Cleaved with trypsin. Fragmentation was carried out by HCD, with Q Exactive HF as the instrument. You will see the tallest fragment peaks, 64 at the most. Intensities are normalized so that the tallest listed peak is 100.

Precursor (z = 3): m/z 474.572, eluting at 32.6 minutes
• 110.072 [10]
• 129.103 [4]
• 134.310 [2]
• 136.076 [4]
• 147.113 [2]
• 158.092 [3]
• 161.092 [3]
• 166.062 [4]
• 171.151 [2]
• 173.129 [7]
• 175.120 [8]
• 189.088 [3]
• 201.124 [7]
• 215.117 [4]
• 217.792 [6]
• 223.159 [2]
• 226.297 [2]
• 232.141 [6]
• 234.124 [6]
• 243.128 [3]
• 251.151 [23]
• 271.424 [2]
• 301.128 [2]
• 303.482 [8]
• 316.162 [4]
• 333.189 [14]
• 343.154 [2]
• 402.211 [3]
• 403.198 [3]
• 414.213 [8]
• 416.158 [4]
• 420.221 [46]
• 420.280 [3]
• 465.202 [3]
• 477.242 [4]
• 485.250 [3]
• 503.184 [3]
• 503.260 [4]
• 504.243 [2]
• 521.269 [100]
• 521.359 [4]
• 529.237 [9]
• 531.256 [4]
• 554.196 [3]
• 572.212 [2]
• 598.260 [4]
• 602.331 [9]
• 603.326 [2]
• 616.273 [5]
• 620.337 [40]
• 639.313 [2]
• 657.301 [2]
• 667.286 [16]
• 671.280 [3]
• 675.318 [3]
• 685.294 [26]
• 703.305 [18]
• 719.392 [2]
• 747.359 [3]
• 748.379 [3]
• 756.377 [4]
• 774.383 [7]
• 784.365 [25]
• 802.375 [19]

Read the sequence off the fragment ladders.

The precursor has m/z 474.572 and charge 3+, which gives a neutral mass of 1420.694 Da.

With water plus a proton (19.018) as the starting point, the y ladder from the C-terminus reads:
y1 175.120: +156.102 = R
y2 232.141: +57.021 = G
y3 333.189: +101.048 = T
y4 420.221: +87.032 = S
y5 521.269: +101.048 = T
y6 620.337: +99.068 = V
MH+ exceeds the last y ion by 801.36, corresponding to a gap that this step does not resolve

Reading from the N-terminal end, the b series starts at a proton (1.007):
b2 251.151: +250.144 = perhaps H + L/I (order unknown)
b3 414.213: +163.062 = Y
b4 529.237: +115.024 = D
b5 616.273: +87.036 = S
b6 703.305: +87.032 = S
b7 802.375: +99.070 = V

Sequence with mass gaps: <250.144>YDSSVVTSTGR.

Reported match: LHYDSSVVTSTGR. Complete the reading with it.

250.144 Da is LH, whose residues add up to 250.143.
Calculated mass 1420.695 Da; observed 1420.694 Da.

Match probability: 99%
Labelled peaks:
- y5, 521.269
- y4, 420.221
- y6, 620.337
- b6-H2O, 685.294
- b7-H2O, 784.365
- b2, 251.151
- b7, 802.375
- b6, 703.305
- y3, 333.189
- imm. H, 110.072
- y6-H2O, 602.331
- b4, 529.237
- y1, 175.120
- b3, 414.213
- a7, 774.383
- VT internal, 201.124
- VT-CO internal, 173.129
- y2, 232.141
- b5, 616.273
- y5-H2O, 503.260
- imm. Y, 136.076
- y2-NH3, 215.117
- b5-H2O, 598.260
- y3-NH3, 316.162
- HYD internal, 416.158
- y1-NH3, 158.092
- y4-H2O, 402.211
- TS-CO internal, 161.092
- TS internal, 189.088
- y4-NH3, 403.198
- HY internal, 301.128
- y5-NH3, 504.243
- b6-H2O 2+, 343.154
- a2, 223.159